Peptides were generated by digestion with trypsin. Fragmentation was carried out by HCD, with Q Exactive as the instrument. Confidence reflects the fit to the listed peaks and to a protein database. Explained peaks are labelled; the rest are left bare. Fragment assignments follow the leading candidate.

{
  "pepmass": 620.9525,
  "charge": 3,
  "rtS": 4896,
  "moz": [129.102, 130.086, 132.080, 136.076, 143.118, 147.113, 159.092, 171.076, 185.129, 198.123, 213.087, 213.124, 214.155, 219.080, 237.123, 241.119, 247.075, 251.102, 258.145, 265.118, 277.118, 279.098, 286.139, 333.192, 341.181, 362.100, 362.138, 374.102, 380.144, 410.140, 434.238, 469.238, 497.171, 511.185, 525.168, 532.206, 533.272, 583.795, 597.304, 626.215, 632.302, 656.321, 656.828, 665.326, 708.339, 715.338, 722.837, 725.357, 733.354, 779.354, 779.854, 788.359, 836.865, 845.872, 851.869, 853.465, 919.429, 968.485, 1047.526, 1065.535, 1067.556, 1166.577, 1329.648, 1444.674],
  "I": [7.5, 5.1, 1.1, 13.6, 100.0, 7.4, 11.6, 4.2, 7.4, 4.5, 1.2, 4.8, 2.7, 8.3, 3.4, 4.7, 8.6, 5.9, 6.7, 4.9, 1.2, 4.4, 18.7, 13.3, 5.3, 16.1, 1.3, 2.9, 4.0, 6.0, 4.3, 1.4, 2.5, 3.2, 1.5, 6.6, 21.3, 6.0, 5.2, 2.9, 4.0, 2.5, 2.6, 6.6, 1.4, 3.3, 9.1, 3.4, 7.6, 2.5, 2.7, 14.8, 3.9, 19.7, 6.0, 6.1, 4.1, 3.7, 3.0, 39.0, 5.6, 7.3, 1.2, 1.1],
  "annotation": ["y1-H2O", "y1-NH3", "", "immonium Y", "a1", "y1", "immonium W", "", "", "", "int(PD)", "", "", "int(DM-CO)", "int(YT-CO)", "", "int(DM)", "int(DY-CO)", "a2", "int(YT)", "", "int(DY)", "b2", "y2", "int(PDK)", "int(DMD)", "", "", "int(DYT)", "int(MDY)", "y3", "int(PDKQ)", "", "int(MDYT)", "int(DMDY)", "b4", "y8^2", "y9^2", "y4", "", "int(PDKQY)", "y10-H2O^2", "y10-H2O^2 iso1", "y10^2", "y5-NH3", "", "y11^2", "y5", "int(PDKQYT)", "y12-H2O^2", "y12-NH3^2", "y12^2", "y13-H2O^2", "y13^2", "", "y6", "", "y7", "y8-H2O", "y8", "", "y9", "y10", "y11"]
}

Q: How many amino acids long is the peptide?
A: It contains 14 residues.

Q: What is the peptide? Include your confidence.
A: [Carbamidomethyl]-IDMDYTPDKQYTWK (0.85); else something unlisted (0.15)

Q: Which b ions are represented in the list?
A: b2 and b4.

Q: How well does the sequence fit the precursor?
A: The calculated m/z equals 620.9539; accordingly, the error equals -2.3 ppm.